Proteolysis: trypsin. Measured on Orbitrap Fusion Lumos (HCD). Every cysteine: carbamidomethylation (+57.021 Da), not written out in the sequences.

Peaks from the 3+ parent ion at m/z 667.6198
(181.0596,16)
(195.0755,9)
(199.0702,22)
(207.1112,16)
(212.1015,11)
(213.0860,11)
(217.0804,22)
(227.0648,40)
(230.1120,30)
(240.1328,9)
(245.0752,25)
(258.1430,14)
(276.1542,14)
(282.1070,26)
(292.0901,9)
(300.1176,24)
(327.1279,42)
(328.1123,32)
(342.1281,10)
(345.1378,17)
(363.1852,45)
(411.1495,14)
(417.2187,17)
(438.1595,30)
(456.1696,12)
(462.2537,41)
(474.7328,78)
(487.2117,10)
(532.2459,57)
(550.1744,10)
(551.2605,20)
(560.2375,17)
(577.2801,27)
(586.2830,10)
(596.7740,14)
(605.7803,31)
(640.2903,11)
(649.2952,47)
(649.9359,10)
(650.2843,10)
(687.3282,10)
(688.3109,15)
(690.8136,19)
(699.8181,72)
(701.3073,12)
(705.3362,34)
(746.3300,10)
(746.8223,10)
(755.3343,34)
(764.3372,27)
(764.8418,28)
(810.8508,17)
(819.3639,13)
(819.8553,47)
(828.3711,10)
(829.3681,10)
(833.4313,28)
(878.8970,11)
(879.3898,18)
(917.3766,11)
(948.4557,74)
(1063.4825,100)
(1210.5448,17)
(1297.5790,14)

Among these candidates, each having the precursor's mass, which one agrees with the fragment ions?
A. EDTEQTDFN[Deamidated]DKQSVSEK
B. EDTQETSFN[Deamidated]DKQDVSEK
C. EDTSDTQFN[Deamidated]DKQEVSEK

B - EDTQETSFN[Deamidated]DKQDVSEK. Count of matched b and y ions: 10 for A, 20 for B and 7 for C.

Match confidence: 0.99
Peak identities: 212.1015 internal-TQ-18, 217.0804 a2, 227.0648 b2-18, 230.1120 internal-TQ, 245.0752 b2, 258.1430 y2-18, 276.1542 y2, 327.1279 internal-DTQ-18, 328.1123 b3-18, 345.1378 internal-DTQ, 363.1852 y3, 417.2187 y7^2+, 456.1696 b4-18, 462.2537 y4, 474.7328 y8^2+, 487.2117 internal-N[Deamidated]DKQ, 532.2459 y9^2+, 577.2801 y5, 596.7740 y10-18^2+, 605.7803 y10^2+, 640.2903 y11-18^2+, 649.2952 y11^2+, 687.3282 y6-18, 688.3109 y6-17, 690.8136 y12-18^2+, 699.8181 y12^2+, 705.3362 y6, 755.3343 y13-18^2+, 764.3372 y13^2+, 764.8418 y13^2+ iso1, 819.3639 y14-18^2+, 819.8553 y14-17^2+, 828.3711 y14^2+, 833.4313 y7, 878.8970 y15^2+, 948.4557 y8, 1063.4825 y9, 1210.5448 y10, 1297.5790 y11